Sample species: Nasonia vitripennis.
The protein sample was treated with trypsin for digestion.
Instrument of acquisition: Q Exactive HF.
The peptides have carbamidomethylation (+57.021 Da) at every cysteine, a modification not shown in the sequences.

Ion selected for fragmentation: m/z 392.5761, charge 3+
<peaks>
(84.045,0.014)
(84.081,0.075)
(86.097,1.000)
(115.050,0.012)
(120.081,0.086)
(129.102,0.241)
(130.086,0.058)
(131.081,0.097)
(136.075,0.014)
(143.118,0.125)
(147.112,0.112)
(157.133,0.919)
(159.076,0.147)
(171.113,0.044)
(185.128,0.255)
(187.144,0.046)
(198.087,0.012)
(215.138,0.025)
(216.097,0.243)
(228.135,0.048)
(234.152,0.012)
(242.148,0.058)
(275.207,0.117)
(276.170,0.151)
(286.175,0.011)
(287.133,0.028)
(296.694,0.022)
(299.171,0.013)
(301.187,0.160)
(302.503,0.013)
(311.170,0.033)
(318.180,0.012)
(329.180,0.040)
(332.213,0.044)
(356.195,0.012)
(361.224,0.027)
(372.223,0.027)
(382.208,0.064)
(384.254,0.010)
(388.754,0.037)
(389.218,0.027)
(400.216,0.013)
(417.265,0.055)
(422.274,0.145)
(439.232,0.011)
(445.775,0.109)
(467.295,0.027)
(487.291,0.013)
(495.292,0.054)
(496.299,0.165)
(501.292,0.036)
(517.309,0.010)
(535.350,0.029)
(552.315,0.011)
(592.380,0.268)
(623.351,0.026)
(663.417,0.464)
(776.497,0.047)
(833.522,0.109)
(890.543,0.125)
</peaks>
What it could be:
- ALTGGIAGLFKK	0.99
Molecular formula: C55H94N14O14
Calculated mass: 1174.7074 Da
Error: -0.8 ppm
Cleavages seen: 9 of 11
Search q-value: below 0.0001
Protein: Dihydrolipoyl dehydrogenase (A0A7M7G3F1)
Location: 131-142
Organism: Nasonia vitripennis
Observed mass: 1174.706 Da
Residues whose order the peaks leave open: A1-L2, G8-L9
Fragment annotation: y1 (147.112); y2 (275.207); y3 (422.274); y5 (592.380); y5(2+) (296.694); y6 (663.417); y6(2+) (332.213); y7 (776.497); y7(2+) (388.754); y8 (833.522); y8(2+) (417.265); y9 (890.543); y9(2+) (445.775); y10(2+) (496.299); b2 (185.128); b3 (286.175); b5 (400.216); y1-18 (129.102); y1-17 (130.086); y10-18(2+) (487.291); b5-18 (382.208); b6-18 (495.292); b8-18 (623.351); a2 (157.133); a5 (372.223); internal GG (115.050); internal TG-28 (131.081); internal GI-28 (143.118); internal TG (159.076); internal GI (171.113); internal LT-28 (187.144); internal TGG-18 (198.087); internal LT (215.138); internal TGG (216.097); internal GGI (228.135); internal GIA (242.148); internal FK (276.170); internal GGIA (299.171); internal GLF (318.180); internal LTGG (329.180); internal AGLF (389.218); imm. K-17 (84.081); imm. L/I (86.097); imm. F (120.081)